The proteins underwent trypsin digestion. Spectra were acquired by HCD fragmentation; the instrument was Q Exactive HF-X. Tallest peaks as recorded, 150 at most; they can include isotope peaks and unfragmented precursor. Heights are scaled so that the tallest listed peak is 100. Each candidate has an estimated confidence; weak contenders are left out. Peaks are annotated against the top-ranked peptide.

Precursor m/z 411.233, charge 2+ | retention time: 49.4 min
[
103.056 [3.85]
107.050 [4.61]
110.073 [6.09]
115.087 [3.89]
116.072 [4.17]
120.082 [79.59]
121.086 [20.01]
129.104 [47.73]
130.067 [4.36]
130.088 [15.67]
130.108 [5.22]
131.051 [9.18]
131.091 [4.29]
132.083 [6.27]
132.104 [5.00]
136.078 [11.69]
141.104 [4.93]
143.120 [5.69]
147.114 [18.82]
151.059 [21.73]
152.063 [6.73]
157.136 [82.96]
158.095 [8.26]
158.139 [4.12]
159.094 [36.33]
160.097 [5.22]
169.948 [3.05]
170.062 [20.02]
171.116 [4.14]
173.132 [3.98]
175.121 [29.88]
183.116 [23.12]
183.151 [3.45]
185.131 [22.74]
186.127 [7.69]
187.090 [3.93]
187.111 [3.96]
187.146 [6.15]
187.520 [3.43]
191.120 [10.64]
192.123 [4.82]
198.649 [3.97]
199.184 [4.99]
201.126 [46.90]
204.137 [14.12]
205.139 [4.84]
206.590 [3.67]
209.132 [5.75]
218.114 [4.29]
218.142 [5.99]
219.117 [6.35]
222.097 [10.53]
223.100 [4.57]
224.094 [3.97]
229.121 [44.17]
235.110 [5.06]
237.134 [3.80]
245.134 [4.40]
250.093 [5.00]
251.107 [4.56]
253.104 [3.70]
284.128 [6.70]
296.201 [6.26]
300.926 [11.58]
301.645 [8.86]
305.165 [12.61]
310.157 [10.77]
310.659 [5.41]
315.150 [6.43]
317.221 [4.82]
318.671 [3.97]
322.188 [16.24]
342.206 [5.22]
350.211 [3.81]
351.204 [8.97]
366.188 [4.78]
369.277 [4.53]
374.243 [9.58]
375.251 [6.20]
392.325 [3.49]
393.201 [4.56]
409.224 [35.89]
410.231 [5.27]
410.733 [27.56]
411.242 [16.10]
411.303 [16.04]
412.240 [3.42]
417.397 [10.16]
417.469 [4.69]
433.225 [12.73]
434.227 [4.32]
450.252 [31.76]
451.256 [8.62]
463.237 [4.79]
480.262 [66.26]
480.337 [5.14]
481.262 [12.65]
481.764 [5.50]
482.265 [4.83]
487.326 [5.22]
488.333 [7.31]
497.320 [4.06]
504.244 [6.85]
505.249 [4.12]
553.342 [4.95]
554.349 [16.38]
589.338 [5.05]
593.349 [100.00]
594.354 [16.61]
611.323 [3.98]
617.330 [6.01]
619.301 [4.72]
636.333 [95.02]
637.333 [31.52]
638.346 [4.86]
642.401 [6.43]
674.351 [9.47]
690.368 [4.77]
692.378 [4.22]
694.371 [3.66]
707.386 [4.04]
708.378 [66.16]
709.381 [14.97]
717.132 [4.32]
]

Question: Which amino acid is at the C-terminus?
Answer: R, that is, arginine.

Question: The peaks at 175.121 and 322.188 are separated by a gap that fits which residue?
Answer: The spacing comes out at 147.067. That corresponds to phenylalanine (F), residue mass 147.068.

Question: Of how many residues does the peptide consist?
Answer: Length: 7 residues.

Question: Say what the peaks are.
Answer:
y1 +R: 175.121
y2 +F: 322.188
y3 +S: 409.224
y4 +A: 480.262
y5 +L: 593.349
y6 +D: 708.378
b2 +LD: 229.121
b3 +L: 342.206
y1-NH3: 158.095
y2-NH3: 305.165
y4-NH3: 463.237
y6-H2O: 690.368
a2: 201.126
F immonium: 120.082
F immonium iso1: 121.086
y3 iso1: 410.231
y4 iso1: 481.262
y4 iso2: 482.265
y5 iso1: 594.354
y6 iso1: 709.381

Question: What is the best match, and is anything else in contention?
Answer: LDLASFR
Chance of being right: 99%
Close rivals: none in contention